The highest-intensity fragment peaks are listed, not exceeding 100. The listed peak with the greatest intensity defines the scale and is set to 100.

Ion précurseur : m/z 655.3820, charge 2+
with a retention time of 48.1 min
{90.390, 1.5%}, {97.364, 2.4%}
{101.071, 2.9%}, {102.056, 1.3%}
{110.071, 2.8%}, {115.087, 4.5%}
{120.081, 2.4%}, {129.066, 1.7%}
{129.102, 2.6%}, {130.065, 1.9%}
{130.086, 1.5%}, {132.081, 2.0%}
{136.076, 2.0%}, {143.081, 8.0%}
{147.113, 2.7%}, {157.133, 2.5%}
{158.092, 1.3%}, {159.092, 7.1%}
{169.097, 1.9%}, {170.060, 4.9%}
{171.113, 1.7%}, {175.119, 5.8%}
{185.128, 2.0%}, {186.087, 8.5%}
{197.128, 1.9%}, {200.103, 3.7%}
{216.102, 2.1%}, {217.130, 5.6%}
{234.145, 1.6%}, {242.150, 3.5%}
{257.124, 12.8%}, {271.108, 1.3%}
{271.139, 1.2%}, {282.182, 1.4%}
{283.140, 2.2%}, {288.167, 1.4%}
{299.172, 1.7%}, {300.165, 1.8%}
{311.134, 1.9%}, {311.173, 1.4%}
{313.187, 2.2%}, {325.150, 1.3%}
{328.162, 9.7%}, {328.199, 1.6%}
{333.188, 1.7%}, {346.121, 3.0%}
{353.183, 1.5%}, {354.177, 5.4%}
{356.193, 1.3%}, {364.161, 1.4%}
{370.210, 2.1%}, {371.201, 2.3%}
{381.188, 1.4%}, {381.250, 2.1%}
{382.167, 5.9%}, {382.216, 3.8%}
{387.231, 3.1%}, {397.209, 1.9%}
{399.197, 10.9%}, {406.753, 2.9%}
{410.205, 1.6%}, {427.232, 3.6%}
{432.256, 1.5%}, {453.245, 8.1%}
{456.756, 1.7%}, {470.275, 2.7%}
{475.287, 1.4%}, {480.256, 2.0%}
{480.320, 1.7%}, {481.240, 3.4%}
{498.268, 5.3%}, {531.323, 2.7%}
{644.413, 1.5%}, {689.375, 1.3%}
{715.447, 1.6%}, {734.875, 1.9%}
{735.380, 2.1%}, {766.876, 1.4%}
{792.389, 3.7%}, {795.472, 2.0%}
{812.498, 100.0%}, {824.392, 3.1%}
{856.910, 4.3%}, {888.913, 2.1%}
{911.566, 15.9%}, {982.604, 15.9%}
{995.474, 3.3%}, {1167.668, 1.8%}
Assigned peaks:
y1 +R 175.119
y3 +SA 333.188
y4 +V 432.256
y5 +V 531.323
y6 +I 644.413
y7 +A 715.447
y8 +P 812.498
y8 2+ 406.753
y9 +V 911.566
y10 +A 982.604
b2 +AA 143.081
b3 +G 200.103
b4 +Q 328.162
b5 +A 399.197
b6 +V 498.268
y1-NH3 158.092
y8-NH3 795.472
b4-NH3 311.134
b5-H2O 381.188
b6-H2O 480.256
b6-NH3 481.240
a2 115.087
a4 300.165
a5 371.201
a6 470.275
int(AG) 129.066
int(AI-CO) 157.133
int(PA) 169.097
int(AV) 171.113
int(AI) 185.128
int(GQ) 186.087
int(VP) 197.128
int(AGQ) 257.124
int(PAI) 282.182
int(QAV) 299.172
int(GQAV) 356.193
int(VPAI) 381.250
int(PAIVV) 480.320
Q immonium 101.071
Suggested sequence: AAGQAVPAIVVSAR (99%)
Chemical formula: C57H100N18O17; Theoretical neutral mass: 1308.7514 Da; Matched intensity: 66%; Bonds covered: 11 of 13; From protein: histidine kinase (Pden_2352, A1B4J8); Neutral mass: 1308.749 Da; Stretches of unproven order: S12-A13

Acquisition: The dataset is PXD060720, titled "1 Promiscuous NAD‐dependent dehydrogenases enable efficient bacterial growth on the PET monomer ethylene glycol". organism=Paracoccus denitrificans SD1. The study asks which enzymes let Paracoccus denitrificans grow on the PET monomer ethylene glycol. Label-free whole-cell proteomics compared cells grown on ethylene glycol with cells grown on glyoxylate, and also profiled laboratory-evolved strains grown on ethylene glycol. Sample details: material: cells. Protease for the digest: trypsin. Spectra were recorded on Orbitrap Exploris 480 using HCD fragmentation.